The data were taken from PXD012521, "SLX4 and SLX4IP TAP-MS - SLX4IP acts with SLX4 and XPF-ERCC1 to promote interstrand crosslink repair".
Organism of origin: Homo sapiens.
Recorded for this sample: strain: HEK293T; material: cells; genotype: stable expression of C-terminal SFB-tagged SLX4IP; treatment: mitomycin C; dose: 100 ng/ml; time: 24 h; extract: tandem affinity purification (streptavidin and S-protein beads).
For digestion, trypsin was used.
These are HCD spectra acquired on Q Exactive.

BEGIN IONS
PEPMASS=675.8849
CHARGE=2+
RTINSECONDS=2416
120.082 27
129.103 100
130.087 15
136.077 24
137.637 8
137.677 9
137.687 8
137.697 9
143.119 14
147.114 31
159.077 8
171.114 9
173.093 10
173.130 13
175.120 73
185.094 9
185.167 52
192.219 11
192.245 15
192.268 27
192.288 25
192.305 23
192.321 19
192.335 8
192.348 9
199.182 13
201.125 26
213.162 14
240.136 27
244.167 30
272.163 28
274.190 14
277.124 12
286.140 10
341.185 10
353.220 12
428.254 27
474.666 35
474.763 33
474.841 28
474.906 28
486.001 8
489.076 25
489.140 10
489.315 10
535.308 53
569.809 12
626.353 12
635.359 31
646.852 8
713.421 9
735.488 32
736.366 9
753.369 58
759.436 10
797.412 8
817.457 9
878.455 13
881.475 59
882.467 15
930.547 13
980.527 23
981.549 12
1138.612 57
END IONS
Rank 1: VLGTVKW(diox)FNVR
How sure: 0.90
Not ruled out: none
Elemental formula: C63H99N17O16
Cleavages seen: 7 of 10
Precursor neutral mass: 1349.755 Da
Matched peaks:
mz,ion
175.12,y1
881.48,y6
753.37,y5
1138.61,y9
535.31,y4
185.17,a2
272.16,int(LGT)
120.08,imm. F
213.16,b2
274.19,y2
569.81,y9^2+
353.22,b4-H2O
626.35,y10^2+